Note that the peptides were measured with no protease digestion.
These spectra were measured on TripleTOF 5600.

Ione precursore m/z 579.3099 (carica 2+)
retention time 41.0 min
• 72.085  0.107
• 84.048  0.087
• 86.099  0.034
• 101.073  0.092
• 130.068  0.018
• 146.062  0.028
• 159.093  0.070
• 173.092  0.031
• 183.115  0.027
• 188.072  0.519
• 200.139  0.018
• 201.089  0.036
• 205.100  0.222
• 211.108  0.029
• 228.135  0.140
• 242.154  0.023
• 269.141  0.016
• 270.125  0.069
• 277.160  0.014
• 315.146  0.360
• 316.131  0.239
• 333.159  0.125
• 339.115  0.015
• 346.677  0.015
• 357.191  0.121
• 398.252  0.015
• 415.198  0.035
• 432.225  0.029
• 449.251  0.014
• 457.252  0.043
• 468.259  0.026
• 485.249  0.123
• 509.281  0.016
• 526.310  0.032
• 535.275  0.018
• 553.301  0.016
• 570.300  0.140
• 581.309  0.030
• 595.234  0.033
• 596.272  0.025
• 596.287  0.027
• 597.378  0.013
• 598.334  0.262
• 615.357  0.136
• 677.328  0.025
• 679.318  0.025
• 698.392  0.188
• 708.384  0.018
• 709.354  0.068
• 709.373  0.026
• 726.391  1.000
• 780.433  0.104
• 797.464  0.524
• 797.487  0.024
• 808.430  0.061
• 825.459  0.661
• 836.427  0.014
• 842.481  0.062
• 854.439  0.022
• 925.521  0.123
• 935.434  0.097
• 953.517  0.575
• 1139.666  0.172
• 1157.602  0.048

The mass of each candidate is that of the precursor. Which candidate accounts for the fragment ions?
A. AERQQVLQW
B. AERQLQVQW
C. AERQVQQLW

Result: B, AERQLQVQW.

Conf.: 99%
Interpreted peaks:
- immonium L/I, 86.099
- immonium Q, 101.073
- immonium W, 159.093
- a2, 173.092
- QV-CO internal, 200.139
- b2, 201.089
- y1, 205.100
- QV internal, 228.135
- y2-H2O, 315.146
- y2-NH3, 316.131
- y2, 333.159
- b3, 357.191
- RQL internal, 398.252
- y3-NH3, 415.198
- y3, 432.225
- a4, 457.252
- b8-H2O++, 468.259
- b4, 485.249
- RQLQ internal, 526.310
- y8-NH3++, 535.275
- parent-H2O++, 570.300
- b5-NH3, 581.309
- b5, 598.334
- b6-H2O, 708.384
- b6-NH3, 709.354
- b6, 726.391
- a7, 797.464
- b7-NH3, 808.430
- b7, 825.459
- a8, 925.521
- b8, 953.517